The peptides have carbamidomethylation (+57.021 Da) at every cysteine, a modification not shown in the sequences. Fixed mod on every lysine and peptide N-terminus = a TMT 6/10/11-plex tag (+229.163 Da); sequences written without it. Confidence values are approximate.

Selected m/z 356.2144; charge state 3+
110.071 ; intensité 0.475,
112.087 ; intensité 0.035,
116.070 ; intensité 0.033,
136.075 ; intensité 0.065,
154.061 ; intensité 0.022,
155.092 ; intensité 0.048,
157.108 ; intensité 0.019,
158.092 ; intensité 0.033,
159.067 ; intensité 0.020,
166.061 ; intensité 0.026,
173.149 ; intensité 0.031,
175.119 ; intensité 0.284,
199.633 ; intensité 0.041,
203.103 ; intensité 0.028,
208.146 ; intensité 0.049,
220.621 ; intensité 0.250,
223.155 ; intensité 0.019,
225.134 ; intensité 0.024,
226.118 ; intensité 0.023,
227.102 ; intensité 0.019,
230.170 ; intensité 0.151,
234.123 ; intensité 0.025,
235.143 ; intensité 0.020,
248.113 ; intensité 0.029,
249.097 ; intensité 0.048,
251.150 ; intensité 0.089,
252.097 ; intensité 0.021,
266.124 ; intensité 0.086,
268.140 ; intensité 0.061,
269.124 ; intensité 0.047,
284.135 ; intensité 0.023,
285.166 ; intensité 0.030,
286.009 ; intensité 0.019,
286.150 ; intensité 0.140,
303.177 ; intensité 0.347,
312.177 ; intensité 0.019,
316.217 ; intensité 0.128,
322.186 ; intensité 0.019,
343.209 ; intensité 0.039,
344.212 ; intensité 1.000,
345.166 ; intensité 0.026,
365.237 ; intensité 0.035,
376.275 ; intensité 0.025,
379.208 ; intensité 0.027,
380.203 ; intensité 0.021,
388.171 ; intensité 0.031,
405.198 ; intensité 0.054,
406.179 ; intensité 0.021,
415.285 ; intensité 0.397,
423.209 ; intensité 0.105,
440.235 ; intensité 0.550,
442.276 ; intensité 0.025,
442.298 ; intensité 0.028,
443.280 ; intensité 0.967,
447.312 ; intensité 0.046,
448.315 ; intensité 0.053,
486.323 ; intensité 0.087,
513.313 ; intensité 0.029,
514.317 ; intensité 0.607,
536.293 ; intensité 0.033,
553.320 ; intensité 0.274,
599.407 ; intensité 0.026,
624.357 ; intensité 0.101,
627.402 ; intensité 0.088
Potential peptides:
1) NVALHQR	0.99
Modified residues: only the fixed ones | Elemental formula: C43[13C]4H80N15[15N]O12 | Backbone bonds with an ion: 6 of 6 | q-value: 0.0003 | Order not fixed by the main ion series: none
Assignments:
110.071 ; intensité 0.475 (imm(H)),
112.087 ; intensité 0.035 (imm(R-17)),
116.070 ; intensité 0.033 (?),
136.075 ; intensité 0.065 (?),
154.061 ; intensité 0.022 (?),
155.092 ; intensité 0.048 (?),
157.108 ; intensité 0.019 (y1-18),
158.092 ; intensité 0.033 (y1-17),
159.067 ; intensité 0.020 (?),
166.061 ; intensité 0.026 (?),
173.149 ; intensité 0.031 (?),
175.119 ; intensité 0.284 (y1),
199.633 ; intensité 0.041 (?),
203.103 ; intensité 0.028 (?),
208.146 ; intensité 0.049 (?),
220.621 ; intensité 0.250 (y3^2+),
223.155 ; intensité 0.019 (LH-28 internal),
225.134 ; intensité 0.024 (?),
226.118 ; intensité 0.023 (?),
227.102 ; intensité 0.019 (?),
230.170 ; intensité 0.151 (intact tag),
234.123 ; intensité 0.025 (?),
235.143 ; intensité 0.020 (?),
248.113 ; intensité 0.029 (?),
249.097 ; intensité 0.048 (?),
251.150 ; intensité 0.089 (LH internal),
252.097 ; intensité 0.021 (?),
266.124 ; intensité 0.086 (HQ internal),
268.140 ; intensité 0.061 (?),
269.124 ; intensité 0.047 (?),
284.135 ; intensité 0.023 (?),
285.166 ; intensité 0.030 (y2-18),
286.009 ; intensité 0.019 (?),
286.150 ; intensité 0.140 (y2-17),
303.177 ; intensité 0.347 (y2),
312.177 ; intensité 0.019 (?),
316.217 ; intensité 0.128 (a1),
322.186 ; intensité 0.019 (ALH internal),
343.209 ; intensité 0.039 (?),
344.212 ; intensité 1.000 (b1),
345.166 ; intensité 0.026 (?),
365.237 ; intensité 0.035 (?),
376.275 ; intensité 0.025 (?),
379.208 ; intensité 0.027 (LHQ internal),
380.203 ; intensité 0.021 (?),
388.171 ; intensité 0.031 (?),
405.198 ; intensité 0.054 (?),
406.179 ; intensité 0.021 (?),
415.285 ; intensité 0.397 (a2),
423.209 ; intensité 0.105 (y3-17),
440.235 ; intensité 0.550 (y3),
442.276 ; intensité 0.025 (?),
442.298 ; intensité 0.028 (?),
443.280 ; intensité 0.967 (b2),
447.312 ; intensité 0.046 (?),
448.315 ; intensité 0.053 (?),
486.323 ; intensité 0.087 (a3),
513.313 ; intensité 0.029 (?),
514.317 ; intensité 0.607 (b3),
536.293 ; intensité 0.033 (y4-17),
553.320 ; intensité 0.274 (y4),
599.407 ; intensité 0.026 (a4),
624.357 ; intensité 0.101 (y5),
627.402 ; intensité 0.088 (b4)

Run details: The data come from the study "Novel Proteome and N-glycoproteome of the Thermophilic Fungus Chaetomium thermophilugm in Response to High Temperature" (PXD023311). Species of origin: Thermochaetoides thermophila. Recorded for this sample: strain: CGMCC 3.17990; material: mycelium; medium: CCM medium; time: 3 days growth; temperature: 30, 50 and 55 °C mixed in one TMT set; fraction: 17. Proteins were proteolysed with trypsin. Measured on Q Exactive Plus (HCD).